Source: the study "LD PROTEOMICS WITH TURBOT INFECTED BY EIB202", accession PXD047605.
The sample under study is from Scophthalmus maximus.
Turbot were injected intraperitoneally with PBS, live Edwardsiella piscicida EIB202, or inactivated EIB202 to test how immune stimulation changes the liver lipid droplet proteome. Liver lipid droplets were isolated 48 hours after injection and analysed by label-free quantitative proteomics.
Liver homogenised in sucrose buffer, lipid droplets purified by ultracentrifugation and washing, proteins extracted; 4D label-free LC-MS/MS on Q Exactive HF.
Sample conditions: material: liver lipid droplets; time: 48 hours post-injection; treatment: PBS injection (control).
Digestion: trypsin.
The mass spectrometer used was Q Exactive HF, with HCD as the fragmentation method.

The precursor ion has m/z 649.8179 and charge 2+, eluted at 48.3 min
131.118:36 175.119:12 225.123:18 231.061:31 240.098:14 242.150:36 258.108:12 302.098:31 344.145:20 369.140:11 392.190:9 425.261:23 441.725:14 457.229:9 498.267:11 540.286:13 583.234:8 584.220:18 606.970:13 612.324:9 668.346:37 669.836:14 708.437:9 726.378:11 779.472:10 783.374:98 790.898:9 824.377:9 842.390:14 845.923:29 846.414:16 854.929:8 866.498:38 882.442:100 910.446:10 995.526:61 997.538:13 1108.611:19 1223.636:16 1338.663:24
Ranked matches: {"DDAMSAYITLAK": 0.90}
Elemental formula: C56H91N13O20S; Calculated mass: 1297.6224 Da; Explained intensity: 14%; Bonds covered: 4 of 11; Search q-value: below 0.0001; Protein match: Acyl-CoA binding domain containing 7 (ACBD7, A0A8D3BM50); Position in protein: 93-104; Order not shown by the fragments: A6-K12
Peaks accounted for: 231.06 = b2, 302.10 = b3, 779.47 = y7, 866.50 = y8, 997.54 = y9
Probably co-isolated: LQQELDDLLVDQDHLR, 3+, precursor 650.67. Ions: 175.12 = y1, 242.15 = b2, 425.26 = y3, 540.29 = y4, 668.35 = y5, 783.37 = y6, 842.39 = b7, 882.44 = y7, 995.53 = y8, 1108.61 = y9, 1223.64 = y10, 1338.66 = y11